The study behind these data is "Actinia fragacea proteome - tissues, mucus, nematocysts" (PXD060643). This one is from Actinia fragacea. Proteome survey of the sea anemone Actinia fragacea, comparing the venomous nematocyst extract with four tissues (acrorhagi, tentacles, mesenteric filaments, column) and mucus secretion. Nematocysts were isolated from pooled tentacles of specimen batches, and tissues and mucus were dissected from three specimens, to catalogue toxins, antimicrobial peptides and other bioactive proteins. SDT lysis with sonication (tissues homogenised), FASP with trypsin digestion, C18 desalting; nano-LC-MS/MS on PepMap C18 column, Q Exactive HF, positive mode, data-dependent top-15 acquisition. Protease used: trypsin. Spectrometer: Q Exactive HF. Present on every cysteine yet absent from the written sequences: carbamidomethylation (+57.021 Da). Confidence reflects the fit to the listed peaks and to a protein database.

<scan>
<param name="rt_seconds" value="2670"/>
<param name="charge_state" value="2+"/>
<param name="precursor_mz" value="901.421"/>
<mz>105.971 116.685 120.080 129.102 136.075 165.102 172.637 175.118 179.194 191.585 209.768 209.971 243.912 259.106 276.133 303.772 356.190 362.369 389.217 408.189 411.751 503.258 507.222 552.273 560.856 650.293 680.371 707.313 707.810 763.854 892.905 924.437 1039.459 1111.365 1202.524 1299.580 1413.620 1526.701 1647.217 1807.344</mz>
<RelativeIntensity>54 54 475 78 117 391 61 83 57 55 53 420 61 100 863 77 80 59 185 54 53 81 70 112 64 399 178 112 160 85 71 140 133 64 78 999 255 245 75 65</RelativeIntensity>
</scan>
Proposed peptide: FQLNPYDEDKFTER [99%]
Modifications: none | Theoretical neutral mass: 1800.8319 Da | Explained intensity: 73% | Neutral mass: 1800.827 Da | Stretches of unproven order: F1-Q2, E8-D9, F11-E13
Ions assigned:
y10	1299.58
b2	276.13
imm F	120.08
y10²⁺	650.29
y11	1413.62
y12	1526.70
b3	389.22
y5	680.37
y11²⁺ isotope	707.81
y7	924.44
y8	1039.46
imm Y	136.08
y11²⁺	707.31
y4	552.27
b2-NH3	259.11
y12²⁺	763.85
y1	175.12
b4	503.26
internal QLN	356.19
y9	1202.52
precursor-NH3²⁺	892.91